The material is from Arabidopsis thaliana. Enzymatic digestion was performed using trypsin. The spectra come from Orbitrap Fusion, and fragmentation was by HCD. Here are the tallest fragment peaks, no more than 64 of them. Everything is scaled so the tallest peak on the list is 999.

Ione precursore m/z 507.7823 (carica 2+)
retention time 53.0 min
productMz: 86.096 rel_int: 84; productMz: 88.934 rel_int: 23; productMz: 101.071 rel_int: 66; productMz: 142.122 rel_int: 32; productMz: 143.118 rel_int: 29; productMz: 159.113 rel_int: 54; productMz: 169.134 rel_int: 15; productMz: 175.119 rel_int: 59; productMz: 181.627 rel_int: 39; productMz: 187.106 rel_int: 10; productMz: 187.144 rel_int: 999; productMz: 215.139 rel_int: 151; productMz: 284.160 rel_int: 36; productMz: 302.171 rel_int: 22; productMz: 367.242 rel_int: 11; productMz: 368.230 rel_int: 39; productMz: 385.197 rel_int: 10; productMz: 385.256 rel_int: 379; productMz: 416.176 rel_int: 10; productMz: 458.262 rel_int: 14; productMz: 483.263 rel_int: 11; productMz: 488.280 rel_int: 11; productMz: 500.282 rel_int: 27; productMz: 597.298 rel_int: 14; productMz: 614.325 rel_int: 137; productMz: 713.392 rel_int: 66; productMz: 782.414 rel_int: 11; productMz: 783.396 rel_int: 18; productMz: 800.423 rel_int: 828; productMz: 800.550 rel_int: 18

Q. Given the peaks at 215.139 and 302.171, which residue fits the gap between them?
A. The observed gap, 87.032, agrees with the residue mass of serine (S), 87.032.

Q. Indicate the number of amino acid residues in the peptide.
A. Length: 9 residues.

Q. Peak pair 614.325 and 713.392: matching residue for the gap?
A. Measured gap 99.067 versus residue mass 99.068: a match to valine (V).

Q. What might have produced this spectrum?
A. TISVNDPLR
Estimated probability: 0.99
Next best: none in contention

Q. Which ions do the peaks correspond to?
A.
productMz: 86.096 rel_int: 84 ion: imm L/I; productMz: 88.934 rel_int: 23 ion: unassigned; productMz: 101.071 rel_int: 66 ion: unassigned; productMz: 142.122 rel_int: 32 ion: unassigned; productMz: 143.118 rel_int: 29 ion: unassigned; productMz: 159.113 rel_int: 54 ion: SV-28 internal; productMz: 169.134 rel_int: 15 ion: unassigned; productMz: 175.119 rel_int: 59 ion: y1; productMz: 181.627 rel_int: 39 ion: unassigned; productMz: 187.106 rel_int: 10 ion: SV internal; productMz: 187.144 rel_int: 999 ion: a2; productMz: 215.139 rel_int: 151 ion: b2; productMz: 284.160 rel_int: 36 ion: b3-18; productMz: 302.171 rel_int: 22 ion: b3; productMz: 367.242 rel_int: 11 ion: y3-18; productMz: 368.230 rel_int: 39 ion: y3-17; productMz: 385.197 rel_int: 10 ion: unassigned; productMz: 385.256 rel_int: 379 ion: y3; productMz: 416.176 rel_int: 10 ion: SVND internal; productMz: 458.262 rel_int: 14 ion: unassigned; productMz: 483.263 rel_int: 11 ion: unassigned; productMz: 488.280 rel_int: 11 ion: unassigned; productMz: 500.282 rel_int: 27 ion: y4; productMz: 597.298 rel_int: 14 ion: y5-17; productMz: 614.325 rel_int: 137 ion: y5; productMz: 713.392 rel_int: 66 ion: y6; productMz: 782.414 rel_int: 11 ion: y7-18; productMz: 783.396 rel_int: 18 ion: y7-17; productMz: 800.423 rel_int: 828 ion: y7; productMz: 800.550 rel_int: 18 ion: unassigned

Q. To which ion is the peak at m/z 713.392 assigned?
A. Ion y6 is the peak at m/z 713.392: the last 6 residues (VNDPLR), charge 1+.

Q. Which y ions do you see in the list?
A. y1, y3, y4, y5, y6 and y7.

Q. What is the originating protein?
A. Cytochrome c biogenesis protein CCS1, chloroplastic (CCS1, Q9XIA4), residues 351 to 359 (shared; other genes: 3).